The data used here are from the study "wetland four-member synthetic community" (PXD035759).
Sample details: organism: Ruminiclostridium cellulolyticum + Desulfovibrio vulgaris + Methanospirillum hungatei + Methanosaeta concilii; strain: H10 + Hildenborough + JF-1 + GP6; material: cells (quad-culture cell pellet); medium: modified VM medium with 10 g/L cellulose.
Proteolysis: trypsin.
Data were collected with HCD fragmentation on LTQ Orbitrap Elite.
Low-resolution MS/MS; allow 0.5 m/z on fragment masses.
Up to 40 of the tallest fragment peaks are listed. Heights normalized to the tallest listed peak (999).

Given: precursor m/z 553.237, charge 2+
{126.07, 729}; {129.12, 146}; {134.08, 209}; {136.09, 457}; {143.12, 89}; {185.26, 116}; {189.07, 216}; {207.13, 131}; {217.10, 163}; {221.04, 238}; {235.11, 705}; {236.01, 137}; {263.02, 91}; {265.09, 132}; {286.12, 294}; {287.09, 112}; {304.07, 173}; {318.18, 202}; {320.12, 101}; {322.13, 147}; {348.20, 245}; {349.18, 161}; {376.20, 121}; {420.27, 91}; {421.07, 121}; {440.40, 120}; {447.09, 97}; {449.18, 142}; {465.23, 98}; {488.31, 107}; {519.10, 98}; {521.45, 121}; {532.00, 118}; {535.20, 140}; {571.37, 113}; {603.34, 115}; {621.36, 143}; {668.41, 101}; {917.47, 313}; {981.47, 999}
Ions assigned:
mz,ion
134.08,y1
235.11,y2
322.13,y3
221.04,b2
320.12,b3
449.18,b4
217.10,y2-H2O
Best candidate: YGVEYTASTD
Assignment confidence: high, 99%
Modifications: none
Molecular formula: C48H68N10O20
Intensity explained: 21%
Taxon: Ruminiclostridium cellulolyticum
Specificity: one end was not made by the enzyme